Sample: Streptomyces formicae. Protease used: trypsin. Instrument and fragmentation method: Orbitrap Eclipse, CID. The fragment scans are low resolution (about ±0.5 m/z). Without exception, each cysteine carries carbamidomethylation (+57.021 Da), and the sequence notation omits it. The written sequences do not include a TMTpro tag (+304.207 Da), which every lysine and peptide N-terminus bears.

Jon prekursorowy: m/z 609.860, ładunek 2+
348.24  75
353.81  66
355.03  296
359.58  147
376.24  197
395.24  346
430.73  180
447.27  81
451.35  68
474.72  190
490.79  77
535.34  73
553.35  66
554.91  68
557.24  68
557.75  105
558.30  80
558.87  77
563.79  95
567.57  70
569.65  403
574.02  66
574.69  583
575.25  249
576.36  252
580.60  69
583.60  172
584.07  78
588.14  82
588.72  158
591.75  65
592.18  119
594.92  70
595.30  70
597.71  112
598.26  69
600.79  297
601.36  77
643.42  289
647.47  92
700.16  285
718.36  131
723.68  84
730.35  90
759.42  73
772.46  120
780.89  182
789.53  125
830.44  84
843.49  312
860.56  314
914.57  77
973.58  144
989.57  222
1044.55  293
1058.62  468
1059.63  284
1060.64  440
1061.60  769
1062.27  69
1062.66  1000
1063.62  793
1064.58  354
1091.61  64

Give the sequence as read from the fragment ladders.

The precursor sits at m/z 609.860 with charge 2+, so the neutral mass is 1217.705 Da.

Take water plus a proton (19.018) as the start and read the y series from the C-terminus:
y ion 643.42: +624.40 = an unread stretch
y ion 772.46: +129.04 = E
y ion 843.49: +71.03 = A
Going from the last y ion to the whole peptide (MH+): 375.22 = A with the terminal +304.21

b ladder (N-terminus first), start = proton (1.007):
b1 376.24: +375.23 = A with the terminal +304.21
b2 447.27: +71.03 = A
b3 576.36: +129.09 = E
b4 647.47: +71.11 = A
b5 718.36: +70.89 = A
b6 789.53: +71.17 = A
b7 860.56: +71.03 = A
b8 973.58: +113.02 = L/I
b9 1044.55: +70.97 = A
Interval from the last b ion to the full peptide (MH+ less H2O): 156.15 = R

Result: AAEAAAALAR, 1217.705 Da (calculated). Note that the steps do not separate L from I.

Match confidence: 99%
Annotation: 348.24 a1, 376.24 b1, 447.27 b2, 558.30 b3-18, 576.36 b3, 600.79 p-18^2, 643.42 y7, 647.47 b4, 718.36 b5, 772.46 y8, 789.53 b6, 843.49 y9, 860.56 b7, 973.58 b8, 1044.55 b9